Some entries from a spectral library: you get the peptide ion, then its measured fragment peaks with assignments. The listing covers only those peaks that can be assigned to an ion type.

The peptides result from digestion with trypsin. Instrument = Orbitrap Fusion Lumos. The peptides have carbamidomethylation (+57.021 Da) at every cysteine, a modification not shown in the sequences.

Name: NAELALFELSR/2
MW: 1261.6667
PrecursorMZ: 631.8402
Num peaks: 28
102.055 111 E immonium
120.081 36 F immonium
158.092 323 a2
169.060 90 b2-NH3
175.118 104 y1
186.087 501 b2
201.086 45 internal AE
215.139 40 internal EL-CO
243.134 45 internal EL
245.124 34 y2-NH3
262.151 56 y2
297.120 44 b3-H2O
298.104 79 b3-NH3
314.170 40 internal AEL
315.129 465 b3
375.234 105 y3
390.202 36 internal LFE
411.185 29 b4-NH3
428.212 59 b4
499.248 52 b5
504.278 125 y4
651.345 515 y5
764.428 584 y6
817.452 27 y7-H2O
835.464 999 y7
948.548 782 y8
1059.575 33 y9-H2O
1077.590 514 y9
Certainty: secure, 99%

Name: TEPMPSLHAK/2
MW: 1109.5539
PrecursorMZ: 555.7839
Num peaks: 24
102.054 17 E immonium
104.052 19 M immonium
110.070 67 H immonium
129.101 47 y1-H2O
130.086 34 y1-NH3
147.113 21 y1
185.091 67 internal PS
201.105 334 internal PM-CO
203.102 394 a2
209.102 29 internal HA
213.085 30 b2-H2O
229.100 205 internal PM
231.098 194 b2
326.691 113 y6^2
328.147 25 b3
355.209 93 y3
435.231 55 internal PSLH
468.295 34 y4
506.271 77 internal PSLHA
634.368 29 y6-H2O
652.376 999 y6
663.330 57 internal PMPSLH
783.420 65 y7
880.466 630 y8
Certainty: secure, 99%

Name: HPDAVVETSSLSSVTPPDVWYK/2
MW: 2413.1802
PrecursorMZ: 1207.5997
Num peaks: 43
110.071 84 H immonium
129.102 33 y1-H2O
147.113 65 y1
159.091 45 W immonium
213.087 57 internal PD
235.118 370 b2
284.123 108 internal PDA
310.138 187 internal PPD
310.176 164 y2
312.154 40 internal PDV
322.154 37 a3
332.134 246 b3-H2O
350.147 54 b3
383.192 126 internal PDAV
409.207 244 internal PPDV
421.181 70 b4
482.261 49 internal PDAVV
492.255 51 a5
496.254 208 y3
502.237 73 b5-H2O
520.251 114 b5
601.304 45 b6-H2O
611.300 38 internal PDAVVE
619.320 87 b6
696.340 40 b14-H2O^2
730.353 108 b7-H2O
748.361 71 b7
758.352 78 internal PPDVWY
807.399 127 y6
831.391 37 b8-H2O
886.438 47 y7-H2O
904.453 999 y7
1005.490 222 y8
1023.467 39 b10
1118.545 31 b11-H2O
1136.549 49 b11
1205.568 48 b12-H2O
1278.619 47 y11
1292.621 36 b13-H2O
1391.679 47 b14-H2O
1492.723 143 b15-H2O
1510.754 48 b15
2414.173 31 parent
Certainty: secure, 99%